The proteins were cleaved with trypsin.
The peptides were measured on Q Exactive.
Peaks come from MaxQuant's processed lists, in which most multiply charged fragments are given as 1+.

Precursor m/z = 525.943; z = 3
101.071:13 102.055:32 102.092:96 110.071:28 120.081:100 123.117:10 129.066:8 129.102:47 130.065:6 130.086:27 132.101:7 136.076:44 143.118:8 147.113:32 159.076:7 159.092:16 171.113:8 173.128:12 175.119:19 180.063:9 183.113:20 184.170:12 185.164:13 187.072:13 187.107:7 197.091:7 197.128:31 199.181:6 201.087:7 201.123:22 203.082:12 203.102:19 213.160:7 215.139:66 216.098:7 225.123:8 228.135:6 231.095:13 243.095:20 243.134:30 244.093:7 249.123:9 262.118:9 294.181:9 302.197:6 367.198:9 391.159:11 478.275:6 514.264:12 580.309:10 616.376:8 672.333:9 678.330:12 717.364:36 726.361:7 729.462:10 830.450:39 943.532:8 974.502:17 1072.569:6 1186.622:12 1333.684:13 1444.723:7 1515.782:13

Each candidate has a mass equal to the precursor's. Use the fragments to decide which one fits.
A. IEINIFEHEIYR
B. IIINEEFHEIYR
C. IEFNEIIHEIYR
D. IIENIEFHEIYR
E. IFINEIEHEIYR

Candidate C: IEFNEIIHEIYR.

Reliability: 99%
Fragment matches: 102.055 immonium E | 110.071 immonium H | 120.081 immonium F | 136.076 immonium Y | 175.119 y1+ | 215.139 a2+ | 225.123 b2-H2O+ | 243.134 b2+ | 391.159 internal EFN | 580.309 y4+ | 717.364 y5+ | 830.450 y6+ | 943.532 y7+ | 1072.569 y8+ | 1186.622 y9+ | 1333.684 y10+ | 1444.723 y11-H2O+